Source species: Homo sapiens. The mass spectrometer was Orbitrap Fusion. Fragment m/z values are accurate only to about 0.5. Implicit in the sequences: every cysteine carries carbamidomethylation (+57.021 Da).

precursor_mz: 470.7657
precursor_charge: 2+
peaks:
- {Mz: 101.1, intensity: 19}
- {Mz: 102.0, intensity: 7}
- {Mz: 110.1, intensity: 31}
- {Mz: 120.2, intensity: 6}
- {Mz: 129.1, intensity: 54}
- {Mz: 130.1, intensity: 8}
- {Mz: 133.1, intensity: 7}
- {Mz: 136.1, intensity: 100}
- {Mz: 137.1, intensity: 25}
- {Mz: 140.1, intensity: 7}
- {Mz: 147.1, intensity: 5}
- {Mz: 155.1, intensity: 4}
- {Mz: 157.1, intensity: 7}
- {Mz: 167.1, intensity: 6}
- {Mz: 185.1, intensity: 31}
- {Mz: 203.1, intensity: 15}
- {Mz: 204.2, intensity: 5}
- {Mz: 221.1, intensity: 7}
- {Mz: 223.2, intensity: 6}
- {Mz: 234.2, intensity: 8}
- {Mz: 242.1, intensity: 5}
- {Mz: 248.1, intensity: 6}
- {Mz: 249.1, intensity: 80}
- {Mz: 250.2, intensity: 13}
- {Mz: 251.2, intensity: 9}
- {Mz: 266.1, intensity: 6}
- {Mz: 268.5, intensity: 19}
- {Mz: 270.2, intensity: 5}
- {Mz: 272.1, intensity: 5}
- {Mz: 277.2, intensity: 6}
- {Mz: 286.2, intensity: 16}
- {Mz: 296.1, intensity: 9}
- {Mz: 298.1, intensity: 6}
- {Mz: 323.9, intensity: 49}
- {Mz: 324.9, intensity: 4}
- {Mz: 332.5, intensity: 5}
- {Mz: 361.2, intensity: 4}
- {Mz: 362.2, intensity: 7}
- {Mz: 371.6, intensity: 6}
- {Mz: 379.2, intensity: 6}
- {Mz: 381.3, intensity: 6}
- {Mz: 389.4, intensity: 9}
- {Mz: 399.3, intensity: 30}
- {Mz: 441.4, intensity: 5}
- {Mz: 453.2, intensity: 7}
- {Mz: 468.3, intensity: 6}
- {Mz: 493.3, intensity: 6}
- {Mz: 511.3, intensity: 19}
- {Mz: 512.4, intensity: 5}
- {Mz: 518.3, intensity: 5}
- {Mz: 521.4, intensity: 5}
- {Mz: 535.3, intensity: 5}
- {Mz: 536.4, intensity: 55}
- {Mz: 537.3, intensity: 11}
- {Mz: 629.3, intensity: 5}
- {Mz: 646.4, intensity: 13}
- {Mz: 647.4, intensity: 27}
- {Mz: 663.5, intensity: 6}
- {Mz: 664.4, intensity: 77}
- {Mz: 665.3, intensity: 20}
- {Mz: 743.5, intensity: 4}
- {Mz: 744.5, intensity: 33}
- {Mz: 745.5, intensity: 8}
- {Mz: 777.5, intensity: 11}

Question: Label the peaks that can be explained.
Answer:
- 249.1: a2
- 664.4: y5
- 536.4: y4
- 185.1: y1
- 110.1: immonium H
- 399.3: y3
- 647.4: y5-NH3
- 665.3: y5 M+1
- 286.2: y2
- 646.4: y5-H2O
- 537.3: y4 M+1
- 777.5: y6
- 389.4: y6^2
- 167.1: y1-H2O
- 277.2: b2
- 381.3: y3-H2O
- 518.3: y4-H2O

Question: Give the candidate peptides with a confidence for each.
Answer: YIQHLTR(+10.01)
Reliability: 0.99

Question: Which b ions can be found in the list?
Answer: b2.